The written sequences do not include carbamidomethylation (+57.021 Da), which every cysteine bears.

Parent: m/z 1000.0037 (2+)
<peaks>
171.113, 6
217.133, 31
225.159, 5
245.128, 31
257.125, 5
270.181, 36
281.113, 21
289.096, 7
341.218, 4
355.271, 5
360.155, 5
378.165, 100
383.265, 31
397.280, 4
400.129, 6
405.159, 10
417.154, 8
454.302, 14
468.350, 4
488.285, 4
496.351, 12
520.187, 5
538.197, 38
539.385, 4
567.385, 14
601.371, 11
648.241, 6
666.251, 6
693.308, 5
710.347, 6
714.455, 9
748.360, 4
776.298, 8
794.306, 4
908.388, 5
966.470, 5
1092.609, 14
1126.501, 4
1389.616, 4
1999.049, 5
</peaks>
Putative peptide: GLVLIAFSQYLQQCPFD
Chance of being right: 99%
Next best: none
PTMs: only the fixed ones
Elemental formula: C93H139N21O26S
Mass error: +0.4 ppm
Intensity explained: 82%
Bonds covered: 12 of 16
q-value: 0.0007
Species: Bos taurus
Precursor neutral mass: 1997.993 Da
Residues whose order the peaks leave open: G1-L2, S8-Y10, F16-D17
Explained peaks:
281.113 → y(2)
378.165 → y(3)
538.197 → y(4)
666.251 → y(5)
794.306 → y(6)
171.113 → b(2)
270.181 → b(3)
383.265 → b(4)
496.351 → b(5)
567.385 → b(6)
714.455 → b(7)
1092.609 → b(10)
360.155 → y(3)-H2O
520.187 → y(4)-H2O
648.241 → y(5)-H2O
776.298 → y(6)-H2O
355.271 → a(4)
217.133 → int(PF-CO)
245.128 → int(PF)
257.125 → int(QQ)
289.096 → int(QC)
397.280 → int(VLIA)
405.159 → int(CPF)
417.154 → int(QQC)

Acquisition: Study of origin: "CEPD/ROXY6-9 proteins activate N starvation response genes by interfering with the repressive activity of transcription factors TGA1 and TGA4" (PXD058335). The sample was prepared from Arabidopsis thaliana. Sample conditions: strain: Col-0; material: root; treatment: biotin 150 µM, 1 h; extract: streptavidin pull-down of biotinylated proteins. Peptides were generated by digestion with trypsin. Source instrument: Q Exactive HF. Peaks come from MaxQuant's processed lists, in which most multiply charged fragments are given as 1+.